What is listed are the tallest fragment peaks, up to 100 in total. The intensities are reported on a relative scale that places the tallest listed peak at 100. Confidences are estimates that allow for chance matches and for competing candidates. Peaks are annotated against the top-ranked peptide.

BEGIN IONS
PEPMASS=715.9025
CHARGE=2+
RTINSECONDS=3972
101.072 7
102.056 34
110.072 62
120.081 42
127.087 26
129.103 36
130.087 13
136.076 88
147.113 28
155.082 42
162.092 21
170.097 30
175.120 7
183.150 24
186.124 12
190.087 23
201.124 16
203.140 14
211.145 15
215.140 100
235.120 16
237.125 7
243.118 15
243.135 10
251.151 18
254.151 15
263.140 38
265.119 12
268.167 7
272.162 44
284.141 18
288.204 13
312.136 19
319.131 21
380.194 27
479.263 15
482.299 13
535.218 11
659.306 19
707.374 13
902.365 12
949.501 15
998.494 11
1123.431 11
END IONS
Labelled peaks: 215.140 [y2]; 272.162 [y3]; 482.299 [y5]; 251.151 [b2]; 380.194 [b3]; 479.263 [b4]; 707.374 [b6]; 949.501 [b8]; 254.151 [y3-H2O]; 268.167 [int PLG]; 102.056 [immonium E]; 110.072 [immonium H]
Assignment: IHEVLDLEPLGPV (near certain, 99%)
Mods: none
Backbone bonds with an ion: 7 of 12
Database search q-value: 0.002
Protein: Decorin (DCN, O46542)
Organism: Equus caballus
Neutral mass: 1429.790 Da
Peptide ends: one end was not made by the enzyme

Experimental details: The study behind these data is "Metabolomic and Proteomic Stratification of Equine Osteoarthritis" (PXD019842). Organism of origin: Equus caballus. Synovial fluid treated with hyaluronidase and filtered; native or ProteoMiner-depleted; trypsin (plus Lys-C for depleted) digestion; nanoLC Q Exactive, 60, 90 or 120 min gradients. Recorded for this sample: material: synovial fluid; extract: ProteoMiner depleted. The proteins had been digested by trypsin. Acquisition was done on Q Exactive.